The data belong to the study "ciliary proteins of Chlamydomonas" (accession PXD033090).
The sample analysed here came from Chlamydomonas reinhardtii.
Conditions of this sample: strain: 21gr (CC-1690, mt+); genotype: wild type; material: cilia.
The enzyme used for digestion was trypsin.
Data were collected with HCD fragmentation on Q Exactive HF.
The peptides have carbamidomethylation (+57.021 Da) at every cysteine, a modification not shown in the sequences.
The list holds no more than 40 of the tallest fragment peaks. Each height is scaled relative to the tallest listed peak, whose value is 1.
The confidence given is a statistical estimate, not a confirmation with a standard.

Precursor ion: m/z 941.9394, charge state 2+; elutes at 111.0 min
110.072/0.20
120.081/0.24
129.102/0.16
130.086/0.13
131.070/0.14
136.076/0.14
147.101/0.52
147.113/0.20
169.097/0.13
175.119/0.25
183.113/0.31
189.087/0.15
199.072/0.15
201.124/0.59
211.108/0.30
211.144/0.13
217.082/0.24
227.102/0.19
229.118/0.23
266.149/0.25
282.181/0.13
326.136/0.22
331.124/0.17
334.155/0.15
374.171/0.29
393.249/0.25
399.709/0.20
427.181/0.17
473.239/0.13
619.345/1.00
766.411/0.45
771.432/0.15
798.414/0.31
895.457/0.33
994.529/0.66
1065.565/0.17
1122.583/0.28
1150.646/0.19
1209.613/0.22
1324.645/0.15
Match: EVDTNDSGAVEFPEFVK
Confidence in the match: 0.99
Modifications: none
Formula: C83H123N19O31
Calculated monoisotopic mass: 1881.8632 Da
Error: +0.5 ppm
Explained intensity: 69%
Backbone bonds with an ion: 11 of 16
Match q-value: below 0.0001
Species: Chlamydomonas reinhardtii
Precursor neutral mass: 1881.864 Da
Ion assignments: 147.11 = y1 | 393.25 = y3 | 619.35 = y5 | 766.41 = y6 | 895.46 = y7 | 994.53 = y8 | 1065.57 = y9 | 1122.58 = y10 | 1209.61 = y11 | 1324.65 = y12 | 229.12 = b2 | 129.10 = y1-H2O | 130.09 = y1-NH3 | 211.11 = b2-H2O | 326.14 = b3-H2O | 427.18 = b4-H2O | 201.12 = a2 | 189.09 = internal DT-CO | 199.07 = internal DT-H2O | 217.08 = internal DT | 227.10 = internal PE | 331.12 = internal DTN | 374.17 = internal EFP | 473.24 = internal VEFP | 120.08 = Imm-F